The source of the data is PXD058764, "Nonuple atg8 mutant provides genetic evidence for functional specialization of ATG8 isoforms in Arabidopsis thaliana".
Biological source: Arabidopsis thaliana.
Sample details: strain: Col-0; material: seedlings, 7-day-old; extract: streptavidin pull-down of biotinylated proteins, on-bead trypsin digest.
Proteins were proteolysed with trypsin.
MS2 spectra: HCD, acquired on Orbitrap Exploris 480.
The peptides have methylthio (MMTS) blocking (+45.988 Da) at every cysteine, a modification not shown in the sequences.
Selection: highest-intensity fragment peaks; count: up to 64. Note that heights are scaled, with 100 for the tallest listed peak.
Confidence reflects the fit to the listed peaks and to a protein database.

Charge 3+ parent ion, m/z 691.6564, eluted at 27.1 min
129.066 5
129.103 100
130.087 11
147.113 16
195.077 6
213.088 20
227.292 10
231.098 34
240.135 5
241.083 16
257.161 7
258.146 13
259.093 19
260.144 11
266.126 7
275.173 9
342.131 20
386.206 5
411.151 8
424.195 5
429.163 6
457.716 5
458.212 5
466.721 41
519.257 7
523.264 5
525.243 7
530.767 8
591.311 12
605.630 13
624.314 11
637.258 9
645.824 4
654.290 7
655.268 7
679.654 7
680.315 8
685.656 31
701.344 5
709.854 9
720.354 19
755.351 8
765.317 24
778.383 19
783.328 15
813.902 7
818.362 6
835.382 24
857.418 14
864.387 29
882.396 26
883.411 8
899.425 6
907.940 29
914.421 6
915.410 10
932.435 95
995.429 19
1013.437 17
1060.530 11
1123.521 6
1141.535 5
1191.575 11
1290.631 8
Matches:
1. EETSAHQVMKPDESTQQK [99%]
Molecular formula: C84H137N25O34S
Cleavages seen: 14 of 17
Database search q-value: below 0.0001
Residues whose order the peaks leave open: S14-Q16
Fragment assignments: y1 147.113, y2 275.173, y5 591.311, y6 720.354, y7 835.382, y8 932.435, y8^2+ 466.721, y9 1060.530, y9^2+ 530.767, y10 1191.575, y11 1290.631, y11^2+ 645.824, y12^2+ 709.854, y13^2+ 778.383, y14^2+ 813.902, y15^2+ 857.418, y16^2+ 907.940, y16^3+ 605.630, b2 259.093, b6 655.268, b7 783.328, b8 882.396, b9 1013.437, b10 1141.535, y1-18 129.103, y1-17 130.087, y2-18 257.161, y2-17 258.146, y3-17 386.206, y7-17 818.362, y8-18 914.421, y8-17 915.410, y8-18^2+ 457.716, y8-17^2+ 458.212, y12-17^2+ 701.344, y16-17^2+ 899.425, b2-18 241.083, b3-18 342.131, b4-18 429.163, b6-18 637.258, b7-18 765.317, b8-18 864.387, b9-18 995.429, b10-18 1123.521, a2 231.098, precursor-18^3+ 685.656, PD internal 213.088, MK internal 260.144, HQ internal 266.126, SAHQ internal 424.195